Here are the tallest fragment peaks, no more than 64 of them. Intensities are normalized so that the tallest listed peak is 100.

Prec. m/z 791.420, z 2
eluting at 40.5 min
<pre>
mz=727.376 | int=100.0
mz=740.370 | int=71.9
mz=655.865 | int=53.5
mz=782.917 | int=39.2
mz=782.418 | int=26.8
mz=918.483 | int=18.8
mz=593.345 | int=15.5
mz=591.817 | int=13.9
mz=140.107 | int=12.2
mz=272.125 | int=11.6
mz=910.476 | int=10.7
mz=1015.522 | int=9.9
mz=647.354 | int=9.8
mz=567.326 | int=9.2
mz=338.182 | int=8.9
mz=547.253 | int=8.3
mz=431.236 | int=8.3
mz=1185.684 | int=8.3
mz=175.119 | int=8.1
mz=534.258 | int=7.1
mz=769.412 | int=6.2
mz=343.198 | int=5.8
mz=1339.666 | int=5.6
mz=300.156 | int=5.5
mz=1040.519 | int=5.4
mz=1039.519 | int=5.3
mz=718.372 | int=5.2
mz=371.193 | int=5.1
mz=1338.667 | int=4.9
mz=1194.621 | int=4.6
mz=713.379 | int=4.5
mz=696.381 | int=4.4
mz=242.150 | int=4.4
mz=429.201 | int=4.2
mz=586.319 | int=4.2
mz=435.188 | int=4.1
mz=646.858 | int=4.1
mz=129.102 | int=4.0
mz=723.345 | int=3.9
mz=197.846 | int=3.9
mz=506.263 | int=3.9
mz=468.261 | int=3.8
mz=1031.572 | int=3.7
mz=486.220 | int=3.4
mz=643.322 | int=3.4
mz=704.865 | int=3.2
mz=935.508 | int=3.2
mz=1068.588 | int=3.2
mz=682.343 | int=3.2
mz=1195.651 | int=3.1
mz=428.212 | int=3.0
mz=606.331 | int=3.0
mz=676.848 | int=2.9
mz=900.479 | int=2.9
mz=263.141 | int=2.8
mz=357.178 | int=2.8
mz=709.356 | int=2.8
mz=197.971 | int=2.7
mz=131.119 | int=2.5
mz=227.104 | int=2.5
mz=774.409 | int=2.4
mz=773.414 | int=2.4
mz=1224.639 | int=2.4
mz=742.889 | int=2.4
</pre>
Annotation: a2 129.10 | b3 272.13 | a4 343.20 | b4 371.19 | internal GDVY 435.19 | y7 2+ 468.26 | a5 506.26 | b5 534.26 | y4 567.33 | b10 2+ 586.32 | y9 2+ 606.33 | y10-H2O 2+ 646.86 | y10-NH3 2+ 647.35 | y10 2+ 655.87 | y11-NH3 2+ 704.87 | y11 2+ 713.38 | b12 2+ 718.37 | p-H2O 2+ 782.42 | p-NH3 2+ 782.92 | y7-NH3 918.48 | y7 935.51 | b9 1015.52 | y8-NH3 1031.57 | y9-NH3 1194.62
Possible sequences: {"VGDVYIPRDRYTK": "secure, 99%"}
Modifications: none; Elemental formula: C71H112N20O21; Bonds covered: 8 of 12; Protein: Serine/arginine-rich splicing factor 2 (SRSF2, Q01130); Residues the ladder does not order: V1-G2, P7-D9, Y11-T12

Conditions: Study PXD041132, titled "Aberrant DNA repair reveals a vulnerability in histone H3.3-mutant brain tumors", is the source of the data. The material is from Homo sapiens. Experimental condition: strain: U2OS; material: cells (histone gel bands from total extract). The digesting enzyme was trypsin. Tandem mass spectra were obtained on Q Exactive HF by means of HCD fragmentation.